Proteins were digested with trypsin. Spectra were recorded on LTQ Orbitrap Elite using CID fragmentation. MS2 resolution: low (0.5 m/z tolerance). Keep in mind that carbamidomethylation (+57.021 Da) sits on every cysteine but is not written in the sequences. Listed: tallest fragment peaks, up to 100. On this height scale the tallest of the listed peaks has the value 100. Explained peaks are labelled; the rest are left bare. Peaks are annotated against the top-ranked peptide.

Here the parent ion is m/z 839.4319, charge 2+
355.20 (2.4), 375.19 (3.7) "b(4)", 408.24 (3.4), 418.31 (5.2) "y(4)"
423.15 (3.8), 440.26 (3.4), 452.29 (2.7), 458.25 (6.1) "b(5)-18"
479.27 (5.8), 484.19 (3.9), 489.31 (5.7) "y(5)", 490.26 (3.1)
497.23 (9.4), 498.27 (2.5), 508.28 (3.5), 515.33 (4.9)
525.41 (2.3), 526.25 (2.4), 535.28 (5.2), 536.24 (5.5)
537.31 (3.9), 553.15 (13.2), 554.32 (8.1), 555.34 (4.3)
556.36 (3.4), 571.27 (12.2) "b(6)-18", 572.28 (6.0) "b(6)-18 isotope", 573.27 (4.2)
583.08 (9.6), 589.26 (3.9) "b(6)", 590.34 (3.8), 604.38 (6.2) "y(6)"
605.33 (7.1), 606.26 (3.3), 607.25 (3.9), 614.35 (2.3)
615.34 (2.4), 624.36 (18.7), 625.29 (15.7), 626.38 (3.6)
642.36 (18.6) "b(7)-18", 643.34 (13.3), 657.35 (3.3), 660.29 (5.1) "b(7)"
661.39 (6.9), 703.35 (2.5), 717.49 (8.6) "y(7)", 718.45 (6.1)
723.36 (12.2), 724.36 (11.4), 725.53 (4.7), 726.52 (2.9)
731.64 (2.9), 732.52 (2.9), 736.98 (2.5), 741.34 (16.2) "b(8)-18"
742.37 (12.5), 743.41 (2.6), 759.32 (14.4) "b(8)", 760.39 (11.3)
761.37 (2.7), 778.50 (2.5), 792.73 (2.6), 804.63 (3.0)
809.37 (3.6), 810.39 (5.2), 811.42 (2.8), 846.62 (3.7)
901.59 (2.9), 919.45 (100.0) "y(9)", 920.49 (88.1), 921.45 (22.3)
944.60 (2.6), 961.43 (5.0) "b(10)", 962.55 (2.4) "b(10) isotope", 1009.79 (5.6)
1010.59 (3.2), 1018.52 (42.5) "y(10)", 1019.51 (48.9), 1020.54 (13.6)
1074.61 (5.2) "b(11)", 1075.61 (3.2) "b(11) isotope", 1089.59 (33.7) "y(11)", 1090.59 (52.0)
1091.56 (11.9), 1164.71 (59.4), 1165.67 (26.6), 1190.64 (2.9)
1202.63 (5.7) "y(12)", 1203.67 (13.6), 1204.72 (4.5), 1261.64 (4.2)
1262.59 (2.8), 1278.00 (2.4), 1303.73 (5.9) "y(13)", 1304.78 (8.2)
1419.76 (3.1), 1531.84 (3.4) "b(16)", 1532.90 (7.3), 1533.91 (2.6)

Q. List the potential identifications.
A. STGETLAVSDLDASAIK
P(correct): 0.99

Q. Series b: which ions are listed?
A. b4, b6, b7, b8, b10, b11 and b16.

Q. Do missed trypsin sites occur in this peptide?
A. No site was missed.

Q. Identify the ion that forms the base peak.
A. The peak at m/z 919.45 comes from y(9), that is, the last 9 residues (SDLDASAIK), charge 1+.